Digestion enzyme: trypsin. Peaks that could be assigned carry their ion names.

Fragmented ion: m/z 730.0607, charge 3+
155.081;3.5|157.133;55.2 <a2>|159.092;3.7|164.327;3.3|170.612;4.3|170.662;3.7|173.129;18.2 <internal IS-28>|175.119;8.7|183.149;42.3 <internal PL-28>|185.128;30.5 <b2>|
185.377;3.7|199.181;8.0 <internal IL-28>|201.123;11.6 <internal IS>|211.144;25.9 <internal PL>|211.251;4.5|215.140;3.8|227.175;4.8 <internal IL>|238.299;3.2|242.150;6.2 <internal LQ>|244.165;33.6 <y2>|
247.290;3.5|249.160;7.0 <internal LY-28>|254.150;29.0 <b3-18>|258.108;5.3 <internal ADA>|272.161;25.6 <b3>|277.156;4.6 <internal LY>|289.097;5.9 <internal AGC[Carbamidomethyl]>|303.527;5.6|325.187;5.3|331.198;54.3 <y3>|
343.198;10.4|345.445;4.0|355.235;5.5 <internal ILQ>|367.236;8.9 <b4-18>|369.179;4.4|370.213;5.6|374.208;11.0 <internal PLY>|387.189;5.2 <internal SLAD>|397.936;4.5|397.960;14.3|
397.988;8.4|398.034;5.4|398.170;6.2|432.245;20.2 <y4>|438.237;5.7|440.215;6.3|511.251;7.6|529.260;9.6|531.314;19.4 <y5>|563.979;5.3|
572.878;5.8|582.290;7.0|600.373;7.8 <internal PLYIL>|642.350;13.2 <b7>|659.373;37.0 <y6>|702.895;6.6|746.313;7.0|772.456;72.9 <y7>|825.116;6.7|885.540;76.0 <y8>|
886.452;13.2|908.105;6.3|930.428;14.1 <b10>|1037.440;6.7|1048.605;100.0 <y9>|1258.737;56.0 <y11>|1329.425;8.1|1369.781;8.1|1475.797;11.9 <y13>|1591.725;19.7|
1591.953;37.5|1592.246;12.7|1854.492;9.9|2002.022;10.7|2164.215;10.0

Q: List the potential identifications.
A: AISLADAAGC[Carbamidomethyl]PLYILQVTSPK 99%

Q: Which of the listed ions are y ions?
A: y2, y3, y4, y5, y6, y7, y8, y9, y11 and y13.